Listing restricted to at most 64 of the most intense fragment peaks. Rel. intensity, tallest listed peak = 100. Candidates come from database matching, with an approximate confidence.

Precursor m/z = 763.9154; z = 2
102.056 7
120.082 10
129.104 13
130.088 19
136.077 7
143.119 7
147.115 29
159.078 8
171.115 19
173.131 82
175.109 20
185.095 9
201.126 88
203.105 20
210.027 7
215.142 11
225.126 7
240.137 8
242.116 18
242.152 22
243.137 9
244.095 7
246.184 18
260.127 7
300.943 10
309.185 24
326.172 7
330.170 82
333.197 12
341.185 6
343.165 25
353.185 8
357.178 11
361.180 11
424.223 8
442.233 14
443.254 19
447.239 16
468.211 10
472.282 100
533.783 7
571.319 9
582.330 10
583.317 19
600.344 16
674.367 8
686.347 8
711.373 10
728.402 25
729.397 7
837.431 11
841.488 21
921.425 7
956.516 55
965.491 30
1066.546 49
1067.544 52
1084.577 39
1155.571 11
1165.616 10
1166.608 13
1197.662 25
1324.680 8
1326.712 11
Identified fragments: y1 at 147.115, y2 at 246.184, y4 at 472.282, y5 at 600.344, y6 at 728.402, y7 at 841.488, y8 at 956.516, y9 at 1084.577, y10 at 1197.662, y11 at 1326.712, b2 at 201.126, b3 at 330.170, b4 at 443.254, b5 at 571.319, b6 at 686.347, y1-H2O at 129.104, y1-NH3 at 130.088, y5-H2O at 582.330, y5-NH3 at 583.317, y6-NH3 at 711.373, y9-NH3 at 1067.544, y9-H2O++ at 533.783, a2 at 173.131, int(LE-CO) at 215.142, int(LE-H2O) at 225.126, int(LQ) at 242.152, int(LE) at 243.137, int(QD) at 244.095, imm. E at 102.056
Possible sequences: {"SLELQDLQQPEVK": "99%"}
Molecular formula: C66H111N17O24
Intensity explained: 64%
Cleavages seen: 10 of 12
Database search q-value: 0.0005
Source protein: Zinc-dependent alcohol dehydrogenase family protein (KII88_01880, A0AB35FY11)
Taxon: Leuconostoc gelidum
Neutral mass: 1525.816 Da
Residues whose order the peaks leave open: S1-L2, P10-E11

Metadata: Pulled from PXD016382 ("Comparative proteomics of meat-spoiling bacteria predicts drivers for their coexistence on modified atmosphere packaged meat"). Sample details: material: bacterial cells; medium: meat simulation medium; time: exponential growth phase. Proteins were digested with trypsin. Acquisition: HCD on Q Exactive HF-X.